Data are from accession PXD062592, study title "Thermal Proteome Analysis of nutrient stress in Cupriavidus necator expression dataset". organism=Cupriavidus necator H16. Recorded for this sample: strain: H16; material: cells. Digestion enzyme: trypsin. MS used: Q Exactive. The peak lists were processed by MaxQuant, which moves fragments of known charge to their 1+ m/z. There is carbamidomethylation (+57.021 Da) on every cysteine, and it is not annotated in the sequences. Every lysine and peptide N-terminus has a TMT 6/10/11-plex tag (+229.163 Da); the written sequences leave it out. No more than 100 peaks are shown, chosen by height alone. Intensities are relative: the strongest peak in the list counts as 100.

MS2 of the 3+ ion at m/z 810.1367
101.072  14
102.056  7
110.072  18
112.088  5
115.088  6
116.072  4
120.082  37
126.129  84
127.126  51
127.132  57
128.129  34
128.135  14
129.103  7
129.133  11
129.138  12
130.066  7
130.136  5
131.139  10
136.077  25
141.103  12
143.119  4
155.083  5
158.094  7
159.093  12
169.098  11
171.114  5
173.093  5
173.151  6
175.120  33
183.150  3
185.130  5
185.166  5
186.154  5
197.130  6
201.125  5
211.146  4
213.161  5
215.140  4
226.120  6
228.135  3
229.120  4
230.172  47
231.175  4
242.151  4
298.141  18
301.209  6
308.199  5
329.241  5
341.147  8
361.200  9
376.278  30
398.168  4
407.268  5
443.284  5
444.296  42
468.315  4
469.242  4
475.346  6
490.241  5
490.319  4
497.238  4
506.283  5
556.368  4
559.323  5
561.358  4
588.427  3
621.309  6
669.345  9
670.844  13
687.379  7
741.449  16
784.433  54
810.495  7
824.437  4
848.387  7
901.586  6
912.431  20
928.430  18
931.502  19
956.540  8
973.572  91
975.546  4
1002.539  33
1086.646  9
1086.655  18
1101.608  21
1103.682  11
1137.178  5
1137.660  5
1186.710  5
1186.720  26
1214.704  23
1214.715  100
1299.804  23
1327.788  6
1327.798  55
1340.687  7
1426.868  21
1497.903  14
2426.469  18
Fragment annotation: 175.12 y1, 444.30 y4, 559.32 y5, 687.38 y6, 784.43 y7, 931.50 y8, 1002.54 y9, 1101.61 y10, 1214.70 y11, 329.24 b1, 973.57 b6, 1086.66 b7, 1214.72 b8, 1327.80 b9, 1426.87 b10, 1497.90 b11, 158.09 y1-NH3, 468.32 b2-NH3, 956.54 b6-NH3, 1186.72 a8, 1299.80 a9, 143.12 VA-CO internal, 171.11 VA internal, 185.17 LV-CO internal, 201.13 LD-CO internal, 213.16 LV internal, 226.12 PQ internal, 229.12 LD internal, 242.15 LQ internal, 341.15 PQD internal, 398.17 PQDG internal, 497.24 PQDGV internal, 101.07 imm. Q, 112.09 imm. R-NH3, 120.08 imm. F, 136.08 imm. Y, 230.17 whole tag, 126.13 tag reporter, 127.13 tag reporter, 127.13 tag reporter, 128.13 tag reporter, 128.14 tag reporter, 129.13 tag reporter, 129.14 tag reporter, 130.14 tag reporter, 131.14 tag reporter, 231.18 whole tag isotope
Assignment: VRPYLDLQLVAFPQDGVLR [confident]
Elemental formula: C110[13C]4H183N28[15N]O29 | Monoisotopic mass: 2427.3841 Da | Mass error: +1.7 ppm | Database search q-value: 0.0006 | Source protein: Cytosine deaminase (codA, Q0K0U6) | Protein positions: 139-157 | Precursor neutral mass: 2427.388 Da | Order not shown by the fragments: R2-D6, G16-L18